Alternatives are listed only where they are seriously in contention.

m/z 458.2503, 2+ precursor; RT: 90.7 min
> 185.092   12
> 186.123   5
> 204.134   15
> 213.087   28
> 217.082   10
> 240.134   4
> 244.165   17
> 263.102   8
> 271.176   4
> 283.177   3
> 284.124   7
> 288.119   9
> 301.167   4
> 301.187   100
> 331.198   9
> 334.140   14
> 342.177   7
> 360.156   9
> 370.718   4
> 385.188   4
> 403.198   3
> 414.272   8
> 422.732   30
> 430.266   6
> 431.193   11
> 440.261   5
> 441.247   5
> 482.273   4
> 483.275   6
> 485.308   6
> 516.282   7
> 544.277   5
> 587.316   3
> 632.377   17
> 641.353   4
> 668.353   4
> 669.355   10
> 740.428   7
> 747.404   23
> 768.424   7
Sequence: APDFALPGK
Confidence: 99%
PTMs: none
Elemental formula: C43H66N10O12
Calculated monoisotopic mass: 914.4862 Da
Share of listed intensity explained: 68%
Backbone bonds with an ion: 7 of 8
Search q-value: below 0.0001
Taxon: Chlorobaculum tepidum
Measured neutral mass: 914.486 Da
Labelled peaks: y2 +GK (204.13); y3 +P (301.19); y4 +L (414.27); y5 +A (485.31); y6 +F (632.38); y7 +D (747.40); y8²⁺ +P (422.73); b3 +APD (284.12); b4 +F (431.19); y2-H2O (186.12); y3-H2O (283.18); a4 (403.20); internal-PD-CO (185.09); internal-PD (213.09); internal-DF (263.10); internal-DFA (334.14); internal-PDF (360.16); internal-PDFAL (544.28)

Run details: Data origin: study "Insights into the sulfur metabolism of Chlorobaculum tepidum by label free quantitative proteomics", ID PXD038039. Taxonomy: Chlorobaculum tepidum TLS. The peptides result from digestion with trypsin. The fragments were produced by HCD.